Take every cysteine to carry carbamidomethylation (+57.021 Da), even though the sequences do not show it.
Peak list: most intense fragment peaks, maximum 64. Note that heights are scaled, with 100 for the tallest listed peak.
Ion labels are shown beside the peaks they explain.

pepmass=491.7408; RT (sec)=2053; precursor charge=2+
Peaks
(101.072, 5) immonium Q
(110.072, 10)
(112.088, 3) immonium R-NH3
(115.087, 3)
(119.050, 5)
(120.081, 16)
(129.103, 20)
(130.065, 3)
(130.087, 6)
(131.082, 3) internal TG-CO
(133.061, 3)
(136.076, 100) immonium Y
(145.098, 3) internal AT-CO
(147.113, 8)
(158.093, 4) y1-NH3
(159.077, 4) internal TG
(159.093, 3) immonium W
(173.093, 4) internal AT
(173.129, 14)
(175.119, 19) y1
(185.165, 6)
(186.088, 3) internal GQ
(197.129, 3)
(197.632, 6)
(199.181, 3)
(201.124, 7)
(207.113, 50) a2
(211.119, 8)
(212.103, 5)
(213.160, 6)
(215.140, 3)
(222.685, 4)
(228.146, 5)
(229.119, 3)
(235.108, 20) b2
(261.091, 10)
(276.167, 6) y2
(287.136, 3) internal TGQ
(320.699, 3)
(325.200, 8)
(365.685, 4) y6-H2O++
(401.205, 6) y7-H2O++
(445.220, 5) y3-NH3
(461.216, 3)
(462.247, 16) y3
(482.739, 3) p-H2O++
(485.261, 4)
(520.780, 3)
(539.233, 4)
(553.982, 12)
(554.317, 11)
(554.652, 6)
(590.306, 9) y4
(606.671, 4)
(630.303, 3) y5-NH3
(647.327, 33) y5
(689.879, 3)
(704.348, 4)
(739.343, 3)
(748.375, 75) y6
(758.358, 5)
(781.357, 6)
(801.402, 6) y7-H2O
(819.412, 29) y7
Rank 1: YATGQWTR, confident, 99%
Error: +0.2 ppm
Matched intensity: 64%
Backbone bonds with an ion: 7 of 7
From protein: Negative elongation factor A (NELFA, Q9H3P2)
Residues: 510-517
Order taken from the database: none

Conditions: Taxonomy: Homo sapiens. Conditions of this sample: material: bladder tissue; method: LC-MS/MS, Q Exactive HF. These are HCD spectra.